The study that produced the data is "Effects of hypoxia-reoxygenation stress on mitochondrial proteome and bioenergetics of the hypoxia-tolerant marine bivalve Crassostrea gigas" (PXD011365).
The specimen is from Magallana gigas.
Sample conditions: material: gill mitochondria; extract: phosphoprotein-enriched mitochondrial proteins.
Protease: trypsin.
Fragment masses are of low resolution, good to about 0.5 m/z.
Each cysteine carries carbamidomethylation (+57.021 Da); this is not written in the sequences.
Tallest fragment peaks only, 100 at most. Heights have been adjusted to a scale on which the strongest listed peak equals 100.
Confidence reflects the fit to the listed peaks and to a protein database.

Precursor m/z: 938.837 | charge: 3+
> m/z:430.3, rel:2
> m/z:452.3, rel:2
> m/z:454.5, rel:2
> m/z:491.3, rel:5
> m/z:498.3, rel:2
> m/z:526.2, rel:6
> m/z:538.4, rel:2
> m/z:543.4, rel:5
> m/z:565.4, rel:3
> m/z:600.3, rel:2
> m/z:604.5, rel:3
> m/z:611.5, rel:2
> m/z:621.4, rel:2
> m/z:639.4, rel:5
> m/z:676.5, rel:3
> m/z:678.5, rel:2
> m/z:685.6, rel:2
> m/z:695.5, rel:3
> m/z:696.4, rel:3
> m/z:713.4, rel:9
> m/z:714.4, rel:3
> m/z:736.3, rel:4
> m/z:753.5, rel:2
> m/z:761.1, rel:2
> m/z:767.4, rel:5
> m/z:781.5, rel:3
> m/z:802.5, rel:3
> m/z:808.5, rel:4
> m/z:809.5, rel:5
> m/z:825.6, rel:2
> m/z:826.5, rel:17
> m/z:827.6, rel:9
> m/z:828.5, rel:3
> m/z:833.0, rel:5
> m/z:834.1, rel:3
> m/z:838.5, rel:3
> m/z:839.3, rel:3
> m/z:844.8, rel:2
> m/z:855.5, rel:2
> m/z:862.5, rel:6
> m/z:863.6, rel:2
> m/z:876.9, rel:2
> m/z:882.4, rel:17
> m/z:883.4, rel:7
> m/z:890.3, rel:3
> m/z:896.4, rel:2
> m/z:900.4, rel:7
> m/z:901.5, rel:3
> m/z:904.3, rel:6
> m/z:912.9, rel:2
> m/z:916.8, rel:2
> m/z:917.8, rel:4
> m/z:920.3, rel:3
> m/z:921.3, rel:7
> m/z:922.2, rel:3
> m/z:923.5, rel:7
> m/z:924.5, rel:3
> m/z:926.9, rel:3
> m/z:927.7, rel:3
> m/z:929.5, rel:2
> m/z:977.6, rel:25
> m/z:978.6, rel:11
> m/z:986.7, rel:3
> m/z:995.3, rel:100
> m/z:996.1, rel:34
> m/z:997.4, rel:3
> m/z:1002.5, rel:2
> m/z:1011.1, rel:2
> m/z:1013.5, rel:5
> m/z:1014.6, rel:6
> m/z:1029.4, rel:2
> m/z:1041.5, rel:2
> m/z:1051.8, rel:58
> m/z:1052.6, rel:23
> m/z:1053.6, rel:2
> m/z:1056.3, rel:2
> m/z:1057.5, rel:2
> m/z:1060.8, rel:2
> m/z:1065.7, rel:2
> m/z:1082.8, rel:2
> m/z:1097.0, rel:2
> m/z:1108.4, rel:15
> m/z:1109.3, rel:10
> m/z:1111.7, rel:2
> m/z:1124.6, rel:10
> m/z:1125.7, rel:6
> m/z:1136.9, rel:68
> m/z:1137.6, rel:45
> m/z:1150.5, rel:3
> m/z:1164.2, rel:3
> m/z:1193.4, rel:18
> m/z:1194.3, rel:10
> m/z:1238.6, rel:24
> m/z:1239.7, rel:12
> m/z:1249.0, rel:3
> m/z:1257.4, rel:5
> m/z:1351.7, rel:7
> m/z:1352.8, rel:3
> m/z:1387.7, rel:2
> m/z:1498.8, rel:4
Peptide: GIMQLGLLNPEQVASLHPNGPLTTWK
Reliability: 90%
Molecular formula: C127H204N34O36S
Observed mass: 2813.489 Da
Matched peaks:
y18(2+)	995.3
y21(2+)	1136.9
y19(2+)	1051.8
y22(2+)	1193.4
b8	826.5
y24(3+)	882.4
y20(2+)	1108.4
b7	713.4
b8 M+1	827.6
b9-17	923.5
y9	1013.5
y23(2+)	1257.4
b5	543.4
b8-18	808.5
b9-17 M+1	924.5
b7 M+1	714.4
y7	802.5
y10	1150.5
b6	600.3
y14(2+)	761.1